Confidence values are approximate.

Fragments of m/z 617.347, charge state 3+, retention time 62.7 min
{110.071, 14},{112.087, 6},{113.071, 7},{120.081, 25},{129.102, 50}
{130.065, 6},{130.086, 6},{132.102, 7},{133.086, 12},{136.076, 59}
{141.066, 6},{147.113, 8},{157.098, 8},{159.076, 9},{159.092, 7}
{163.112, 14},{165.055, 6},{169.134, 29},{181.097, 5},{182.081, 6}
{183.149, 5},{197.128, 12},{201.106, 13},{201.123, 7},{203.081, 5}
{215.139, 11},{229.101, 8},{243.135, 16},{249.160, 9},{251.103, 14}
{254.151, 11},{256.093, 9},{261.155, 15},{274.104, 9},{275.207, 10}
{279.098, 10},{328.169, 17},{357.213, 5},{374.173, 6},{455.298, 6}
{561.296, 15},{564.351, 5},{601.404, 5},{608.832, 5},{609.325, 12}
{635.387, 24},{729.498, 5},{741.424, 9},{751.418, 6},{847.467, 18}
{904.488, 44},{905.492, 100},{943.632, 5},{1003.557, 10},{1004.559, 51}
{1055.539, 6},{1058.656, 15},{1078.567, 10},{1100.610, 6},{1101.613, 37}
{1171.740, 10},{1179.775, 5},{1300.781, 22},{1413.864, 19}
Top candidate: ASDYLELDTIKNLVKK
Estimated confidence: secure
PTMs: none | Formula: C83H140N20O27 | Theoretical neutral mass: 1849.0197 Da | Bond coverage: 11 of 15 | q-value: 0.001 | Protein's organism: Homo sapiens | Precursor neutral mass: 1849.019 Da
Assignments: 129.102 -> y1-H2O, 130.086 -> y1-NH3, 136.076 -> imm Y, 141.066 -> b2-H2O, 147.113 -> y1, 159.076 -> b2, 256.093 -> b3-H2O, 274.104 -> b3, 275.207 -> y2, 455.298 -> int KNLV, 601.404 -> y5, 729.498 -> y6, 943.632 -> y8, 1058.656 -> y9, 1171.740 -> y10, 1300.781 -> y11, 1413.864 -> y12
Probably mixed in: MPVGPDAILRY [z=2] - 182.081 -> y1, 229.101 -> b2, 328.169 -> b3, 564.351 -> y4, 635.387 -> y5, 847.467 -> y7, 904.488 -> y8, 1003.557 -> y9, 1100.610 -> y10

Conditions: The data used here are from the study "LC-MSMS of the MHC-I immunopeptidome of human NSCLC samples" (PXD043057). Derived from Homo sapiens. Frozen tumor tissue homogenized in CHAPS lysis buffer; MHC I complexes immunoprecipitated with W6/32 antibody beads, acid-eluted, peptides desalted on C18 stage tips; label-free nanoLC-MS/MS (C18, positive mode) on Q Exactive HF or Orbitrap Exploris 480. Protease treatment was omitted before the peptides were measured.